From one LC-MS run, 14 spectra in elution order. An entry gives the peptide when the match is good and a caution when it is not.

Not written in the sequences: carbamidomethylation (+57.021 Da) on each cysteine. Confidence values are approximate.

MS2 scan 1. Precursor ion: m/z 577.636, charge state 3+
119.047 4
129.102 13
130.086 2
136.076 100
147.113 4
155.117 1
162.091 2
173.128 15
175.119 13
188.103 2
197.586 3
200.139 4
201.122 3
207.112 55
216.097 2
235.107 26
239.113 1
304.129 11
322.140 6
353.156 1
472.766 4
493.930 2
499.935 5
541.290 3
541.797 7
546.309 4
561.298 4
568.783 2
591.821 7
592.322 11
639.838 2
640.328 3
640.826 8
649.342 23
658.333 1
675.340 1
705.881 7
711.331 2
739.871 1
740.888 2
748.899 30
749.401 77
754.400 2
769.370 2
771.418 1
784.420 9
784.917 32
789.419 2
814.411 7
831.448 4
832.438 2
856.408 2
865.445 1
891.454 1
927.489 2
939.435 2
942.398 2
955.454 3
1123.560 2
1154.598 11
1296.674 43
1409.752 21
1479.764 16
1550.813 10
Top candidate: YASINTHLGVEQSRR (prob. 99%)
Theoretical neutral mass: 1729.8860 Da
Observed mass: 1729.886 Da
Peak assignments: imm Y at 136.076; int(SI-CO) at 173.128; y1 at 175.119; int(NT-CO) at 188.103; int(SI) at 201.122; a2 at 207.112; int(NT) at 216.097; b2 at 235.107; int(TH) at 239.113; b3-H2O at 304.129; b3 at 322.140; int(NTH) at 353.156; y8++ at 472.766; y9++ at 541.290; y4 at 546.309; y10++ at 591.821; y11-H2O++ at 639.838; y11-NH3++ at 640.328; y5-NH3 at 658.333; y13++ at 748.899; b7-H2O at 769.370; y14++ at 784.420; y7-NH3 at 814.411; y7 at 831.448; y8-NH3 at 927.489; y11 at 1296.674; y12 at 1409.752; y13-NH3 at 1479.764; y14-NH3 at 1550.813

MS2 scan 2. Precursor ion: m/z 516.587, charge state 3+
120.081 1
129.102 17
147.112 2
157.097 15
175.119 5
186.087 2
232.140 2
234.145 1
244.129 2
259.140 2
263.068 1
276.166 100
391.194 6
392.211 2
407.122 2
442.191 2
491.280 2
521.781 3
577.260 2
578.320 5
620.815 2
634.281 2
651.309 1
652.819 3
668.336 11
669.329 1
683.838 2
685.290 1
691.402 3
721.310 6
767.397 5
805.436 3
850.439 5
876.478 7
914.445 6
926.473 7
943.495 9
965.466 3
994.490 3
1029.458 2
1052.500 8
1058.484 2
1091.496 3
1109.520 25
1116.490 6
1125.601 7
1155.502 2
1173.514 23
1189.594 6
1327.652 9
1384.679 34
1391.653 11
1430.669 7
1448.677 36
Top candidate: VGSDM[+15.9949]VPLRADDTR (prob. 99%)
Theoretical neutral mass: 1546.7410 Da
Observed mass: 1546.739 Da
Peak assignments: a2 at 129.102; b2 at 157.097; y1 at 175.119; b3 at 244.129; y2-NH3 at 259.140; int(DM[+15.9949]) at 263.068; y2 at 276.166; y3 at 391.194; int(GSDM[+15.9949]) at 407.122; b5-CH4SO at 442.191; y5 at 577.260; y11-CH4SO++ at 620.815; y11++ at 652.819; int(PLRADD) at 668.336; y8-NH3 at 926.473; y8 at 943.495; y10-CH4SO at 1125.601; y10 at 1189.594; y12-CH4SO at 1327.652; y13-CH4SO at 1384.679; y12 at 1391.653; y13-H2O at 1430.669; y13 at 1448.677
Probable co-eluting peptide: GVANLSVSASK (2+, m/z 516.79): y1 at 147.112; y2 at 234.145; y4 at 392.211; y5 at 491.280; y7 at 691.402; y8 at 805.436; y9 at 876.478

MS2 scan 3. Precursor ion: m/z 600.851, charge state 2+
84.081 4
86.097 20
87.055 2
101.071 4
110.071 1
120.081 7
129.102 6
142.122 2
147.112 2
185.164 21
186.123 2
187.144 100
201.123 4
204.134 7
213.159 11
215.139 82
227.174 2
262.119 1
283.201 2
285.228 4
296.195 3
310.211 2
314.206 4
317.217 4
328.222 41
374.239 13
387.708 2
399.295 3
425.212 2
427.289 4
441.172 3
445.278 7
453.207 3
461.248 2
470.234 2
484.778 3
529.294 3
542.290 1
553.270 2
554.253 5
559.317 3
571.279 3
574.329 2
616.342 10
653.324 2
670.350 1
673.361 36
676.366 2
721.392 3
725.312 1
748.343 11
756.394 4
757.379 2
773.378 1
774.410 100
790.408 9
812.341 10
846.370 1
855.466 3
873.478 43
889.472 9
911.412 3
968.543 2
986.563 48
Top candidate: TILVTGGNAGLGK (prob. 99%)
Theoretical neutral mass: 1199.6874 Da
Observed mass: 1199.687 Da
Peak assignments: imm K-NH3 at 84.081; imm L/I at 86.097; imm N at 87.055; y1-H2O at 129.102; y1 at 147.112; int(LV-CO) at 185.164; y2-H2O at 186.123; a2 at 187.144; int(VT) at 201.123; y2 at 204.134; int(LV) at 213.159; b2 at 215.139; int(IL) at 227.174; int(LVT-H2O) at 296.195; b3-H2O at 310.211; int(LVT) at 314.206; y3 at 317.217; b3 at 328.222; y4 at 374.239; y9++ at 387.708; a4 at 399.295; b4 at 427.289; y5 at 445.278; y11-H2O++ at 484.778; y6-NH3 at 542.290; y6 at 559.317; y7 at 616.342; y8 at 673.361; y9-H2O at 756.394; y9-NH3 at 757.379; y9 at 774.410; y10-H2O at 855.466; y10 at 873.478; y11-H2O at 968.543; y11 at 986.563
Probable co-eluting peptide: KTGLEFNVVSSNTM[+15.9949]EK (3+, m/z 600.63): b5 at 529.294; b6 at 676.366; y6 at 725.312; b7 at 790.408; y7 at 812.341; b8 at 889.472; y8 at 911.412

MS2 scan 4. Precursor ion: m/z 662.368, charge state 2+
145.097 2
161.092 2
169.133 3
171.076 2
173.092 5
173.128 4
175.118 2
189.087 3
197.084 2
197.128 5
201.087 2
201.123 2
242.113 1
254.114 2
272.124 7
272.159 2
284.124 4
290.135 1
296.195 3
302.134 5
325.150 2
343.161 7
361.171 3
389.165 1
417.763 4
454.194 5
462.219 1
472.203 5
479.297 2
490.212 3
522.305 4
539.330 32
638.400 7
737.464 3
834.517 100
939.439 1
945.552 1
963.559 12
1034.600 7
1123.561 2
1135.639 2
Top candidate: TSTAEPVVPPGIR (prob. 99%)
Theoretical neutral mass: 1322.7194 Da
Observed mass: 1322.721 Da
Peak assignments: int(TA-CO) at 145.097; a2 at 161.092; int(PV-CO) at 169.133; b2-H2O at 171.076; int(TA) at 173.092; y1 at 175.118; b2 at 189.087; int(PV) at 197.128; int(AE) at 201.087; b3-H2O at 272.124; int(TAE-H2O) at 284.124; b3 at 290.135; int(PVV) at 296.195; int(TAE) at 302.134; b4-H2O at 343.161; b4 at 361.171; int(STAE) at 389.165; y8++ at 417.763; a5 at 462.219; b5-H2O at 472.203; b5 at 490.212; y5-NH3 at 522.305; y5 at 539.330; y6 at 638.400; y7 at 737.464; y8 at 834.517; y9-H2O at 945.552; y9 at 963.559; y10 at 1034.600; y11 at 1135.639

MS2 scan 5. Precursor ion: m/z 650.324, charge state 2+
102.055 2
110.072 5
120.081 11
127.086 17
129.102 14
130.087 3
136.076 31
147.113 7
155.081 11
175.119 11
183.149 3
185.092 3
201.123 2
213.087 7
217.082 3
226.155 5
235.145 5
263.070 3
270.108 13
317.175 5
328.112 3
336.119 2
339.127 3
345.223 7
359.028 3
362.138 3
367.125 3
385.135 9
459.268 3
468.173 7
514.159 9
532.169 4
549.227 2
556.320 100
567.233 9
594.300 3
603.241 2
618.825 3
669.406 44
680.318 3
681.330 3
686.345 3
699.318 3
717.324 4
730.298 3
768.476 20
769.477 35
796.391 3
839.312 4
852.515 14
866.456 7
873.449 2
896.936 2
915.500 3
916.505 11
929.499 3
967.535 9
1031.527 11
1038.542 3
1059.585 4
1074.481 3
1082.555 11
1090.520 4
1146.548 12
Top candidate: GPDDM[+15.9949]VLPNGLR (prob. 99%)
Theoretical neutral mass: 1298.6289 Da
Observed mass: 1298.633 Da
Peak assignments: a2 at 127.086; b2 at 155.081; y1 at 175.119; int(PD-CO) at 185.092; int(PD) at 213.087; int(DM[+15.9949]) at 263.070; b3 at 270.108; int(PDD) at 328.112; y3 at 345.223; int(DM[+15.9949]V) at 362.138; b4-H2O at 367.125; b4 at 385.135; y4 at 459.268; b5-CH4SO at 468.173; b5-H2O at 514.159; b5 at 532.169; y5 at 556.320; y6 at 669.406; y7 at 768.476; y8 at 915.500

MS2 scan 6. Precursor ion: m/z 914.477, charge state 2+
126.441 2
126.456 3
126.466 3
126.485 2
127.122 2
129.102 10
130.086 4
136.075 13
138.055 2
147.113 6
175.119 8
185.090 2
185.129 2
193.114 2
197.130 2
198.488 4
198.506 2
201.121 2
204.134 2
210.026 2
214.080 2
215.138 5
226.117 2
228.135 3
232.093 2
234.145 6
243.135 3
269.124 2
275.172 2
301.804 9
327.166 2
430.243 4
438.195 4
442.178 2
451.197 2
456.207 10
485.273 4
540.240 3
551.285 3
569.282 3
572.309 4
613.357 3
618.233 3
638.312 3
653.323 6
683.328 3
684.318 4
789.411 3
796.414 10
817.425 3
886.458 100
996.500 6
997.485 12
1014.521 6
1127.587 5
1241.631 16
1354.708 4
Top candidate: ELSGSLNLQPGNAAEISK (prob. 99%)
Theoretical neutral mass: 1826.9374 Da
Observed mass: 1826.939 Da
Peak assignments: y1-H2O at 129.102; y1-NH3 at 130.086; y1 at 147.113; int(LS) at 201.121; int(SGS-H2O) at 214.080; a2 at 215.138; int(QP) at 226.117; int(LN) at 228.135; int(SGS) at 232.093; y2 at 234.145; b2 at 243.135; int(PGN) at 269.124; b5-H2O at 456.207; int(PGNAAE) at 540.240; b6-H2O at 569.282; b7-H2O at 683.328; b7-NH3 at 684.318; y8 at 789.411; b8-H2O at 796.414; y9 at 886.458; y10-H2O at 996.500; y10-NH3 at 997.485; y10 at 1014.521; y11 at 1127.587; y12 at 1241.631; y13 at 1354.708

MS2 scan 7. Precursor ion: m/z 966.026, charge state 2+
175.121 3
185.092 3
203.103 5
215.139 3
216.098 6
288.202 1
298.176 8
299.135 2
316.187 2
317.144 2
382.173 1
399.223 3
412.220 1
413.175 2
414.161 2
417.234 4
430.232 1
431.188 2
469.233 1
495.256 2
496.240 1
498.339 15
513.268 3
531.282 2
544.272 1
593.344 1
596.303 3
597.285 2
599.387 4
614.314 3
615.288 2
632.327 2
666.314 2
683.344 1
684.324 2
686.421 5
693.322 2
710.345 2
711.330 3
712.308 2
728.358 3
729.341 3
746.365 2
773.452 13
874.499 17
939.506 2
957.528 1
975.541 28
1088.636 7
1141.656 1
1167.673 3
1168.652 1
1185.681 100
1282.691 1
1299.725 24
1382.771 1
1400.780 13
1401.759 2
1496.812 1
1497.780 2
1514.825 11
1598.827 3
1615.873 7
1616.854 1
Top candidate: TTITNTNPITTSSTPLLR (prob. 99%)
Theoretical neutral mass: 1930.0371 Da
Observed mass: 1930.037 Da
Peak assignments: y1 at 175.121; b2-H2O at 185.092; b2 at 203.103; int(TI) at 215.139; int(TN) at 216.098; y2 at 288.202; b3-H2O at 298.176; int(TNT-H2O) at 299.135; b3 at 316.187; int(TNT) at 317.144; b4-H2O at 399.223; b4 at 417.234; int(TITN) at 430.232; int(TNTN) at 431.188; y4 at 498.339; b5-H2O at 513.268; b5 at 531.282; y11++ at 593.344; y5 at 599.387; b6-H2O at 614.314; b6 at 632.327; y6 at 686.421; b7-H2O at 728.358; b7-NH3 at 729.341; b7 at 746.365; y7 at 773.452; y8 at 874.499; y9 at 975.541; y10 at 1088.636; y11-H2O at 1167.673; y11-NH3 at 1168.652; y11 at 1185.681; y12-NH3 at 1282.691; y12 at 1299.725; y13-H2O at 1382.771; y13 at 1400.780; y14-H2O at 1496.812; y14-NH3 at 1497.780; y14 at 1514.825; y15-NH3 at 1598.827; y15 at 1615.873

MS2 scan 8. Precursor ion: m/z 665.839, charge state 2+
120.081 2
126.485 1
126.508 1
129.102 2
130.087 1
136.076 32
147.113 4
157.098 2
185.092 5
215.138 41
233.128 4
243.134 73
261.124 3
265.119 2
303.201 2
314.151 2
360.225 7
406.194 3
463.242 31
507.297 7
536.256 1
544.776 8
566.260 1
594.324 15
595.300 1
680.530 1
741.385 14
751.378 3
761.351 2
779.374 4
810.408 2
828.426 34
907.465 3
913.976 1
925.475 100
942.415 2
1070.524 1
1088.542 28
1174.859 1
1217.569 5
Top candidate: IEYPSFSFGGVK (prob. 99%)
Theoretical neutral mass: 1329.6605 Da
Observed mass: 1329.663 Da
Peak assignments: imm F at 120.081; y1-H2O at 129.102; y1-NH3 at 130.087; imm Y at 136.076; y1 at 147.113; int(GV) at 157.098; int(PS) at 185.092; a2 at 215.138; int(YP-CO) at 233.128; b2 at 243.134; int(YP) at 261.124; y3 at 303.201; y4 at 360.225; b3 at 406.194; y9++ at 463.242; y5 at 507.297; y10-NH3++ at 536.256; y10++ at 544.776; int(PSFSF) at 566.260; y6 at 594.324; y7 at 741.385; y8-H2O at 810.408; y8 at 828.426; y9-H2O at 907.465; y9 at 925.475; y10-H2O at 1070.524; y10 at 1088.542; y11 at 1217.569

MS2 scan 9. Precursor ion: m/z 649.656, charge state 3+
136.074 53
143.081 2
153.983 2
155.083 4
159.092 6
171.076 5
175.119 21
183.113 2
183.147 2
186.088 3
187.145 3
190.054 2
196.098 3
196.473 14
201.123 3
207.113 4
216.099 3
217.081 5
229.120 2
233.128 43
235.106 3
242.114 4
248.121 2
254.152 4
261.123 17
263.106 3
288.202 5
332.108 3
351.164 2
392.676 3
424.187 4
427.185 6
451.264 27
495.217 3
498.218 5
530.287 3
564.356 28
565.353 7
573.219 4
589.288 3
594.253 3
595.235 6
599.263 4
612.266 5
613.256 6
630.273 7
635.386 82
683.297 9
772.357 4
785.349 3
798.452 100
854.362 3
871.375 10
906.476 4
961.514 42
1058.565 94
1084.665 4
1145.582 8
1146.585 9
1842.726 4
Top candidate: QGLDTDATSPYYALYLR (prob. 99%)
Theoretical neutral mass: 1945.9422 Da
Observed mass: 1945.946 Da
Peak assignments: imm Y at 136.074; y1 at 175.119; b2 at 186.088; int(LD-CO) at 201.123; int(YA-CO) at 207.113; int(DT) at 217.081; int(LD) at 229.120; int(PY-CO) at 233.128; int(YA) at 235.106; int(PY) at 261.123; y2 at 288.202; int(DTD) at 332.108; int(PYY) at 424.187; y3 at 451.264; b5-NH3 at 498.218; y4 at 564.356; b6-H2O at 612.266; b6 at 630.273; y5 at 635.386; b7-H2O at 683.297; y6 at 798.452; b9-H2O at 871.375; y7 at 961.514; y8 at 1058.565; y9 at 1145.582; y9 isotope at 1146.585

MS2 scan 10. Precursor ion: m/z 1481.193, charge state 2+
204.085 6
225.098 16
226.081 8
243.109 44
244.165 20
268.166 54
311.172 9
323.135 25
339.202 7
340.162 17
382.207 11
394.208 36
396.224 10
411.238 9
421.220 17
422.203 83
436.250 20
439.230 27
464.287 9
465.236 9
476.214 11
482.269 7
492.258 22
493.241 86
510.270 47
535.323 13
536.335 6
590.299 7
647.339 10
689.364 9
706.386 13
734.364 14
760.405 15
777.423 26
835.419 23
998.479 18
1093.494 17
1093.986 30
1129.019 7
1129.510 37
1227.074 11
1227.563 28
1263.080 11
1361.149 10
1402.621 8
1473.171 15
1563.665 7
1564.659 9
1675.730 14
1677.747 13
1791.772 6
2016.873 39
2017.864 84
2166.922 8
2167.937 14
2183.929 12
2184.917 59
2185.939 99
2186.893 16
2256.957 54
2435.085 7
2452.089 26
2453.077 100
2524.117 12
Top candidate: QNPVAPVAPAPEDLCCIMYTSGSTGTPK (prob. 99%)
Theoretical neutral mass: 2960.3718 Da
Observed mass: 2960.371 Da
Peak assignments: b2-H2O at 225.098; b2-NH3 at 226.081; b2 at 243.109; y2 at 244.165; int(PVA) at 268.166; int(NPV) at 311.172; b3-NH3 at 323.135; int(APVA) at 339.202; b3 at 340.162; int(NPVA) at 382.207; a4 at 411.238; b4-H2O at 421.220; b4-NH3 at 422.203; b4 at 439.230; int(PVAPV) at 464.287; a5 at 482.269; b5-H2O at 492.258; b5-NH3 at 493.241; b5 at 510.270; int(PVAPVA) at 535.323; b6-NH3 at 590.299; y7 at 647.339; b7-NH3 at 689.364; b7 at 706.386; y8 at 734.364; b8-NH3 at 760.405; b8 at 777.423; y9 at 835.419; y10 at 998.479; y11 at 1129.510; y13 at 1402.621; y15 at 1675.730; y18 at 2016.873; y18 isotope at 2017.864; y20-H2O at 2166.922; y20-NH3 at 2167.937; y23-NH3 at 2435.085; y23 at 2452.089

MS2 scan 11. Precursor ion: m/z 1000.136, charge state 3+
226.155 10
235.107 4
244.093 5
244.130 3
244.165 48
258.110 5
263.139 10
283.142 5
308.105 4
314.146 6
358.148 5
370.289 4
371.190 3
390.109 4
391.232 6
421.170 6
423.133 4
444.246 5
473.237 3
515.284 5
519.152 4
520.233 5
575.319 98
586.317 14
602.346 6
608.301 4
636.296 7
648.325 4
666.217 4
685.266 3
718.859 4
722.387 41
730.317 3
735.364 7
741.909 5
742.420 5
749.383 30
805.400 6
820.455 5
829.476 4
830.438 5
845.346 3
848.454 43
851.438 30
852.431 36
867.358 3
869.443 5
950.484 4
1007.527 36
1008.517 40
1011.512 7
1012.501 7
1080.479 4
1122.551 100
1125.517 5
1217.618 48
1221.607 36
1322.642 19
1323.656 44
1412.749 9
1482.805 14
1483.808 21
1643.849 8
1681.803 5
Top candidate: LSKDAAYVYFCDNETVDGVEFPSFPK (prob. 99%)
Theoretical neutral mass: 2997.3742 Da
Observed mass: 2997.386 Da
Peak assignments: y2-H2O at 226.155; int(AY) at 235.107; int(NE) at 244.093; int(KD) at 244.130; y2 at 244.165; int(DAA) at 258.110; int(YV) at 263.139; int(FC) at 308.105; int(VDGV) at 371.190; int(CDN) at 390.109; y3 at 391.232; int(DAAY) at 421.170; int(FCD) at 423.133; b4 at 444.246; int(VEFP) at 473.237; b5 at 515.284; int(CDNE) at 519.152; y5 at 575.319; b6 at 586.317; y6 at 722.387; b7 at 749.383; a8 at 820.455; b8-H2O at 830.438; b8 at 848.454; y7 at 851.438; y8 at 950.484; y9 at 1007.527; b9 at 1011.512; y10 at 1122.551; y19++ at 1125.517; y11 at 1221.607; y12 at 1322.642

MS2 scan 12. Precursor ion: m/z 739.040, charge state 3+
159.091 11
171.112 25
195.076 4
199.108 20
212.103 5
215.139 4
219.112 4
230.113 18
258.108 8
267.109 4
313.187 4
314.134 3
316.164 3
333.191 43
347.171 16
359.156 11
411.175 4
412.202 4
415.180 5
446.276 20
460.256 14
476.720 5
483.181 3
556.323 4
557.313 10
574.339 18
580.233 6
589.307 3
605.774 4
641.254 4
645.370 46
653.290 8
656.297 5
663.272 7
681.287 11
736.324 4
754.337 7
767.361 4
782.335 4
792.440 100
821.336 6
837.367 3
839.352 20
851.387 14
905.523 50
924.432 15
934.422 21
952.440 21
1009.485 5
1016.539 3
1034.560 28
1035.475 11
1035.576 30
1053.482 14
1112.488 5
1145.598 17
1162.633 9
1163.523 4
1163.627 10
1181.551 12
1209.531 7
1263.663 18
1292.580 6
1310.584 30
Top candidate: TPTDEHTGITQEIFAQLWK (prob. 99%)
Theoretical neutral mass: 2214.0957 Da
Observed mass: 2214.098 Da
Peak assignments: imm W at 159.091; a2 at 171.112; b2 at 199.108; int(TQ-H2O) at 212.103; int(IT) at 215.139; int(FA) at 219.112; int(TQ) at 230.113; int(QE) at 258.108; int(EH) at 267.109; int(AQL) at 313.187; int(PTD) at 314.134; y2-NH3 at 316.164; y2 at 333.191; int(FAQ) at 347.171; int(TQE) at 359.156; b8-H2O++ at 411.175; b4 at 415.180; y3 at 446.276; int(IFAQ) at 460.256; b9++ at 476.720; int(TDEH) at 483.181; y4-H2O at 556.323; y4-NH3 at 557.313; y4 at 574.339; int(PTDEH) at 580.233; y5 at 645.370; a6 at 653.290; b6-H2O at 663.272; b6 at 681.287; a7 at 754.337; b7 at 782.335; y6 at 792.440; b8-H2O at 821.336; b8 at 839.352; y7 at 905.523; b9-H2O at 934.422; b9 at 952.440; y8-H2O at 1016.539; y8 at 1034.560; b10-H2O at 1035.475; b10 at 1053.482; y9-NH3 at 1145.598; y9 at 1162.633; b11-H2O at 1163.523; y9 isotope at 1163.627; b11 at 1181.551; y10 at 1263.663; b12-H2O at 1292.580; b12 at 1310.584

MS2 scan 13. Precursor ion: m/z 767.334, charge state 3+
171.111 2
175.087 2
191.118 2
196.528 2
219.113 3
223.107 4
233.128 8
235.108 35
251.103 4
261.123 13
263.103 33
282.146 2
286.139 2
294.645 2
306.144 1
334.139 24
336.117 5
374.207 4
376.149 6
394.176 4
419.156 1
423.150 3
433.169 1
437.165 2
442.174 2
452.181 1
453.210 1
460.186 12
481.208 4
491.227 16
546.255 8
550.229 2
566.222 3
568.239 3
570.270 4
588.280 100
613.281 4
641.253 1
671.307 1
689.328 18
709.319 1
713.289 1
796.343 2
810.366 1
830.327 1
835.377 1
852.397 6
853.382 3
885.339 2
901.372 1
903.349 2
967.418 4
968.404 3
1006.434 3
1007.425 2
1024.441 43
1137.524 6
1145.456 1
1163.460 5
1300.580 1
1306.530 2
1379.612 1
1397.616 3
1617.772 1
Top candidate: DFAFSYGDPYIGDYTPPSCK (prob. 99%)
Theoretical neutral mass: 2298.9780 Da
Observed mass: 2298.980 Da
Peak assignments: int(IG) at 171.111; int(FA-CO) at 191.118; int(FA) at 219.113; int(SY-CO) at 223.107; int(PY-CO) at 233.128; a2 at 235.108; int(SY) at 251.103; int(PY) at 261.123; b2 at 263.103; int(PPS) at 282.146; int(IGD) at 286.139; y5++ at 294.645; a3 at 306.144; b3 at 334.139; int(YGD) at 336.117; int(PYI) at 374.207; int(DPY) at 376.149; y3 at 394.176; int(SYGD) at 423.150; int(YGDP) at 433.169; int(GDYT) at 437.165; int(PPSC) at 442.174; a4 at 453.210; b4 at 481.208; y4 at 491.227; int(PYIGD) at 546.255; b5-H2O at 550.229; b5 at 568.239; y5-H2O at 570.270; y5 at 588.280; y6 at 689.328; int(PYIGDY) at 709.319; b6-H2O at 713.289; y7 at 852.397; b8-H2O at 885.339; b8 at 903.349; y8 at 967.418; y9-H2O at 1006.434; y9 at 1024.441; y10 at 1137.524; b10-H2O at 1145.456; b10 at 1163.460; y11 at 1300.580

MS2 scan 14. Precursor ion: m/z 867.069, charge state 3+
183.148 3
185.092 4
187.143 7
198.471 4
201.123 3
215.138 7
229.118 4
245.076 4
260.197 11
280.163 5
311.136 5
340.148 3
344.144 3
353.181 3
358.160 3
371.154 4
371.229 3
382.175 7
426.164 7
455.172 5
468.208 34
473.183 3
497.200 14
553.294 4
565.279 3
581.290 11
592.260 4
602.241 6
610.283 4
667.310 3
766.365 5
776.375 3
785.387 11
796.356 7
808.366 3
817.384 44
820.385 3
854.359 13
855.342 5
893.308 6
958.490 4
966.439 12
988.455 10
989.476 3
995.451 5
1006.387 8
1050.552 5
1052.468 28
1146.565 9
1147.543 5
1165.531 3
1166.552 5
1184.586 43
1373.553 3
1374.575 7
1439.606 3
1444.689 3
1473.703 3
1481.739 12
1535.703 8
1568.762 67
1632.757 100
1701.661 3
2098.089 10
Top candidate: EDLDFYAIPPSADIGQAEM[+15.9949]MEIK (prob. 55%); or EDLDFYAIPPSADIGQAEMM[+15.9949]EIK (prob. 45%)
Observed mass: 2598.185 Da
Peak assignments for the leading candidate: b2 at 245.076; y2 at 260.197; b3-H2O at 340.148; int(DLD) at 344.144; int(PPSA) at 353.181; b3 at 358.160; int(PSAD) at 371.154; y3-H2O at 371.229; int(FYA) at 382.175; int(DFY) at 426.164; b4-H2O at 455.172; int(PPSAD) at 468.208; b4 at 473.183; int(DFYA) at 497.200; int(PPSADI) at 581.290; b5-H2O at 602.241; y5 at 667.310; y6 at 796.356; y15-NH3++ at 808.366; b7 at 854.359; y8 at 995.451; y9 at 1052.468; y10-H2O at 1147.543; y14 at 1535.703; y15-CH4SO at 1568.762; y15 at 1632.757

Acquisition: The sample under study is from Sordaria macrospora. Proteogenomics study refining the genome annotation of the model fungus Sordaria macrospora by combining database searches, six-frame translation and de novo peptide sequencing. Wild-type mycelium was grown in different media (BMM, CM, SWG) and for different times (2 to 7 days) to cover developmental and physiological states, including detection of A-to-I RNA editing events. Digestion protease: trypsin.